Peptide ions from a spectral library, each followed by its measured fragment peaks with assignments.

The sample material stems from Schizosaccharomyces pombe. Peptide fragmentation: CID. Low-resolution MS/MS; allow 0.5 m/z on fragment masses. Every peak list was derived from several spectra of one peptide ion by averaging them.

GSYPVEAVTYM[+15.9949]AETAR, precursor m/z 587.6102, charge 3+
(290.10, 112) [b3-H2O]
(347.40, 188)
(429.30, 168) [y7++]
(470.80, 63) [y8-H2O++]
(476.30, 154) [y4]
(479.80, 999) [y8++]
(480.40, 62)
(504.30, 89) [b5]
(520.30, 69) [y9-H2O++]
(525.30, 67) [b10-H2O++]
(529.30, 896) [y9++]
(530.30, 59)
(533.80, 212)
(534.90, 56)
(539.70, 82)
(547.30, 272) [y5]
(551.90, 91)
(552.60, 128)
(555.90, 147) [y10-H2O++]
(557.00, 48)
(560.50, 100)
(561.50, 84)
(564.80, 736) [y10++]
(565.40, 109)
(566.50, 71)
(569.50, 130)
(570.10, 98)
(571.10, 54)
(572.40, 60)
(573.80, 51)
(575.70, 396)
(576.50, 56)
(578.00, 385)
(579.00, 152)
(607.70, 83) [b11++]
(612.30, 48)
(615.30, 99) [b6-H2O]
(620.40, 46) [y11-H2O++]
(629.40, 224) [y11++]
(633.30, 265) [b6]
(634.30, 61)
(643.40, 100) [b12++]
(686.30, 146) [b7-H2O]
(694.30, 238) [y6]
(695.50, 55)
(704.30, 354) [b7]
(705.30, 53) [b7 M+1]
(707.80, 93) [b13++]
(718.50, 547) [y13-H2O++]
(719.40, 80)
(727.40, 950) [y13++]
(728.50, 71)
(758.40, 91) [b14++]
(777.50, 52)
(785.20, 218)
(793.90, 94) [b15++]
(799.90, 152)
(800.50, 46)
(803.30, 485) [b8]
(804.40, 73) [b8 M+1]
(809.00, 226) [y14++]
(857.30, 94) [y7]
(904.40, 61) [b9]
(958.40, 90) [y8]
Assignment confidence: confident, 99%

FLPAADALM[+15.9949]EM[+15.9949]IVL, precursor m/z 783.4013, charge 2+
(429.30, 20) [b4]
(491.20, 15)
(500.40, 29) [b5]
(538.30, 15)
(587.80, 32)
(611.70, 63)
(615.40, 35) [b6]
(620.30, 22) [y5]
(636.40, 23)
(644.40, 38)
(654.30, 113)
(661.30, 48)
(668.30, 339) [b7-H2O]
(686.40, 41) [b7]
(700.80, 25)
(703.90, 67)
(708.90, 33)
(714.00, 13)
(717.80, 999)
(718.90, 14)
(721.30, 16)
(725.00, 18)
(727.20, 15)
(747.60, 35)
(748.10, 18)
(749.40, 24) [y6-H2O]
(750.90, 23)
(752.80, 17)
(754.00, 22)
(755.40, 21)
(756.50, 23)
(761.90, 26)
(762.40, 24)
(765.00, 43)
(767.40, 51) [y6]
(771.90, 18)
(774.20, 17)
(798.70, 14)
(799.50, 47) [b8]
(820.50, 15)
(847.30, 15)
(857.10, 14)
(874.30, 17)
(880.50, 64) [y7]
(891.50, 17)
(922.40, 16)
(924.50, 17)
(928.60, 21) [b9-H2O]
(929.80, 34)
(931.40, 18)
(936.60, 14)
(946.50, 56) [b9]
(951.40, 49)
(962.00, 15)
(966.00, 28)
(972.50, 21)
(988.10, 14)
(1066.60, 33) [y9]
(1075.60, 47) [b10]
(1088.60, 17)
(1137.40, 59)
(1174.60, 20)
(1222.50, 85) [b11]
(1335.50, 245) [b12]
Assignment confidence: confident, 99%

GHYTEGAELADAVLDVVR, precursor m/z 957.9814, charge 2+
(358.30, 78) [b3]
(373.40, 176) [y3]
(488.40, 134) [y4]
(570.20, 98) [b5-H2O]
(588.20, 100) [b5]
(601.40, 207) [y5]
(698.30, 89) [b7-H2O]
(700.50, 126) [y6]
(716.30, 141) [b7]
(771.50, 854) [y7]
(772.50, 242) [y7 M+1]
(783.50, 88)
(811.20, 84)
(827.30, 106) [b8-H2O]
(845.40, 242) [b8]
(846.30, 69) [b8 M+1]
(851.80, 91)
(861.00, 66) [y16++]
(886.50, 394) [y8]
(887.60, 114) [y8 M+1]
(915.30, 105)
(916.10, 104)
(920.30, 70)
(922.30, 214)
(923.10, 109)
(926.90, 79)
(930.60, 100)
(931.40, 173)
(935.10, 187)
(935.90, 125)
(938.50, 115)
(939.70, 266)
(940.40, 999) [b9-H2O]
(941.50, 186) [b9-H2O M+1]
(943.00, 117)
(945.90, 106)
(948.90, 131) [prec-H2O++]
(1011.20, 76)
(1029.50, 288) [b10]
(1030.60, 104) [b10 M+1]
(1070.70, 380) [y10]
(1071.60, 166) [y10 M+1]
(1144.40, 248) [b11]
(1145.40, 82) [b11 M+1]
(1181.80, 74) [y11-H2O]
(1199.60, 287) [y11]
(1200.60, 109) [y11 M+1]
(1215.60, 122) [b12]
(1270.70, 152) [y12]
(1314.60, 249) [b13]
(1315.50, 121) [b13 M+1]
(1327.70, 485) [y13]
(1328.80, 205) [y13 M+1]
(1427.70, 191) [b14]
(1428.70, 73) [b14 M+1]
(1456.70, 102) [y14]
(1457.90, 82)
(1542.70, 85) [b15]
(1557.80, 217) [y15]
(1558.70, 116) [y15 M+1]
(1641.60, 77) [b16]
(1720.80, 167) [y16]
(1721.90, 90) [y16 M+1]
(1740.60, 148)
Assignment confidence: confident, 99%

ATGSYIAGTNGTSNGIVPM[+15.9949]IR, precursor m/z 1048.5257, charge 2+
(451.40, 31)
(468.40, 303)
(469.40, 39)
(532.30, 999) [y4]
(533.40, 124) [y4 M+1]
(557.30, 17)
(567.40, 95)
(568.40, 16)
(575.30, 27) [b6-H2O]
(631.40, 437) [y5]
(632.50, 63) [y5 M+1]
(646.40, 48) [b7-H2O]
(737.50, 17)
(744.40, 16) [y6]
(786.50, 26)
(801.50, 61) [y7]
(804.50, 28) [b9-H2O]
(915.50, 47) [y8]
(918.50, 22) [b10-H2O]
(936.40, 24) [b10]
(987.40, 20)
(1002.60, 71) [y9]
(1016.90, 34)
(1022.00, 41)
(1030.70, 157)
(1031.60, 96)
(1076.40, 28) [b12-H2O]
(1160.70, 70) [y11]
(1161.80, 23) [y11 M+1]
(1163.60, 21) [b13-H2O]
(1274.50, 57) [y12]
(1275.70, 35) [y12 M+1]
(1295.40, 29) [b14]
(1375.70, 33) [y13]
(1412.60, 16)
(1414.60, 24) [y14-H2O]
(1415.50, 21) [y14-H2O M+1]
(1429.40, 26)
(1430.40, 73)
(1431.70, 33)
(1432.60, 149) [y14]
(1433.70, 60) [y14 M+1]
(1447.60, 165) [b16-H2O]
(1448.60, 161)
(1465.60, 174) [b16]
(1466.60, 81) [b16 M+1]
(1486.00, 29)
(1486.70, 21) [y15-NH3]
(1502.80, 25)
(1503.60, 107) [y15]
(1504.80, 52)
(1511.70, 40)
(1512.70, 28)
(1528.70, 125)
(1529.70, 159)
(1530.60, 101)
(1546.70, 445) [b17-H2O]
(1547.60, 373) [b17-H2O M+1]
(1548.70, 77)
(1564.60, 678) [b17]
(1565.70, 346) [b17 M+1]
(1616.70, 18)
(1921.80, 28) [b20]
(1922.80, 27) [b20 M+1]
Assignment confidence: confident, 99%

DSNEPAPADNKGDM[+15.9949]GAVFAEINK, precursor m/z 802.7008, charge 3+
(411.10, 21)
(428.10, 23)
(429.30, 19)
(446.20, 73) [b4]
(574.40, 17)
(596.30, 15)
(597.40, 17)
(599.10, 16)
(614.40, 43) [b6]
(654.70, 36)
(698.40, 19)
(721.40, 71) [y6]
(722.50, 22) [y6 M+1]
(723.50, 17)
(729.80, 19)
(735.80, 23)
(741.20, 24)
(742.50, 17)
(748.90, 20)
(749.70, 37)
(755.70, 31)
(758.30, 29)
(760.40, 27)
(760.90, 25)
(761.60, 18)
(764.60, 20)
(765.20, 18)
(766.70, 26)
(767.40, 57)
(768.00, 65)
(776.00, 48)
(776.50, 42)
(780.40, 29)
(781.60, 34)
(782.90, 18)
(784.50, 103)
(785.40, 86)
(786.20, 27)
(788.60, 21)
(790.90, 38)
(791.40, 29)
(793.40, 56)
(794.60, 27)
(820.50, 31) [y7]
(821.50, 17) [y7 M+1]
(834.70, 33)
(843.50, 30) [b17++]
(888.40, 25)
(897.20, 304) [y17++]
(898.00, 53)
(915.40, 24)
(916.90, 16)
(932.40, 38)
(948.70, 29) [y9]
(949.60, 25)
(952.40, 15)
(972.20, 42)
(972.90, 27)
(981.20, 999) [y19++]
(982.10, 177)
(1036.70, 27)
(1045.70, 23) [y20++]
(1056.30, 18)
(1073.70, 17)
Assignment confidence: confident, 99%